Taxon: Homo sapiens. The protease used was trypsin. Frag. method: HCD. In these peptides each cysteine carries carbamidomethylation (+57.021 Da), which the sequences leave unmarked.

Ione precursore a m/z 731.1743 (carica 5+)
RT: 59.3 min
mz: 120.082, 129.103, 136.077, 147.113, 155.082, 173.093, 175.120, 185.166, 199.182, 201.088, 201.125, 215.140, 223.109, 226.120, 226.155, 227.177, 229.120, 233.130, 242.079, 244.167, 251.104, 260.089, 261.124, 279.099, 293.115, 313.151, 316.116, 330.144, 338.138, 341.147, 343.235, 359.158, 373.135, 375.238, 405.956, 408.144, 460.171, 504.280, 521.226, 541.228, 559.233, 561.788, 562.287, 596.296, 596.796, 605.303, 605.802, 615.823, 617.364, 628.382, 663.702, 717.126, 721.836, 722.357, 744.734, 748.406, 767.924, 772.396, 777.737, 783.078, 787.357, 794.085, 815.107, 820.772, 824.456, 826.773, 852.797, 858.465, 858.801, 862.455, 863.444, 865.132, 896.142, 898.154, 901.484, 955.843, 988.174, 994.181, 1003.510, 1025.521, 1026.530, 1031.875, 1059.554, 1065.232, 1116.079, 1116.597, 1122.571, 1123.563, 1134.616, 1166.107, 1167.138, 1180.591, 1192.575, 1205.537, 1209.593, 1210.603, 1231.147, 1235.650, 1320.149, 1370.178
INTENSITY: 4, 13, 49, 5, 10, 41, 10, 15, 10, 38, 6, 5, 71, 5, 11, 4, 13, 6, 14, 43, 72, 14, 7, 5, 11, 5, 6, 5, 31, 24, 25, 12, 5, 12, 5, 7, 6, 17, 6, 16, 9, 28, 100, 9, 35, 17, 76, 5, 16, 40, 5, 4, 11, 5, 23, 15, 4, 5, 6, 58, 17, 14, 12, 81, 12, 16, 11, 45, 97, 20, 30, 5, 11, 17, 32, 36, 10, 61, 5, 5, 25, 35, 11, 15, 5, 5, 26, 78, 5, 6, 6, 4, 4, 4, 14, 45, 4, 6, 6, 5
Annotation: 147.113 (y1+ +K); 244.167 (y2+ +P); 343.235 (y3+ +V); 628.382 (y12++); 663.702 (y18+++); 1116.597 (y20++ +QD); 744.734 (y20+++); 783.078 (y21+++ +D); 820.772 (y22+++ +I); 858.465 (y23+++ +L); 901.484 (y24+++ +E); 955.843 (y25+++ +Y); 994.181 (y26+++ +D); 1031.875 (y27+++ +I); 201.088 (b2+ +AE); 316.116 (b3+ +D); 373.135 (b4+ +G); 460.171 (b5+ +S); 559.233 (b6+ +V); 787.357 (b8+ +ID); 129.103 (y1-H2O+); 226.155 (y2-H2O+); 541.228 (b6-H2O+); 173.093 (a2+); 242.079 (internal-DGS-H2O); 260.089 (internal-DGS); 359.158 (internal-DGSV); 408.144 (internal-DYE); 521.226 (internal-IDYE); 136.077 (imm(Y)); 858.801 (y23+++ iso1)
Rank 1: AEDGSVIDYELIDQDARDLYDAGVKRKGTDVPK
Est. probability: 99%
Bonds covered: 17 of 32
Taxon: Homo sapiens
Observed mass: 3650.835 Da